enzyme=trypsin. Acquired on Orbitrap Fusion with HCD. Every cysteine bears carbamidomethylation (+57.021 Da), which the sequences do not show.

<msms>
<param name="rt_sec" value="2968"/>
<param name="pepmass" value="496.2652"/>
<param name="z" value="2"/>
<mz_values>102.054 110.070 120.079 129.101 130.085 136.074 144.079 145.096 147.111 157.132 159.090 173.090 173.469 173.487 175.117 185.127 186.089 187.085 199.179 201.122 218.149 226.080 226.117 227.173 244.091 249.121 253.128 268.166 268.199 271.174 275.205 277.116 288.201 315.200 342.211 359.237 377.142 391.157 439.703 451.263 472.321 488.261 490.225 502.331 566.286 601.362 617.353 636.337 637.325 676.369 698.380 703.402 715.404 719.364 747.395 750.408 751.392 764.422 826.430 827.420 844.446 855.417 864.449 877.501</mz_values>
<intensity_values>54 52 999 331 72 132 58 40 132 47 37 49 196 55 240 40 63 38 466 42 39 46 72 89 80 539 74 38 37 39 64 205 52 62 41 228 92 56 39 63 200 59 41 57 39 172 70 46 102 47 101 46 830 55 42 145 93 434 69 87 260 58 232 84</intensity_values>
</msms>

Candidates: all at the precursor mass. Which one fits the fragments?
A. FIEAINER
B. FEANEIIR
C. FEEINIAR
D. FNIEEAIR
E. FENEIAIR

Answer: E, FENEIAIR. b and y ions matched to peaks: 2 for A, 5 for B, 5 for C, 4 for D and 9 for E.

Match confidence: very high
Fragment assignments:
175.12: y1
288.20: y2
359.24: y3
472.32: y4
601.36: y5
715.40: y6
844.45: y7
277.12: b2
391.16: b3
271.17: y2-NH3
342.21: y3-NH3
698.38: y6-NH3
826.43: y7-H2O
827.42: y7-NH3
249.12: a2
157.13: IA-CO internal
185.13: IA internal
226.08: EN-H2O internal
244.09: EN internal
102.05: imm. E
120.08: imm. F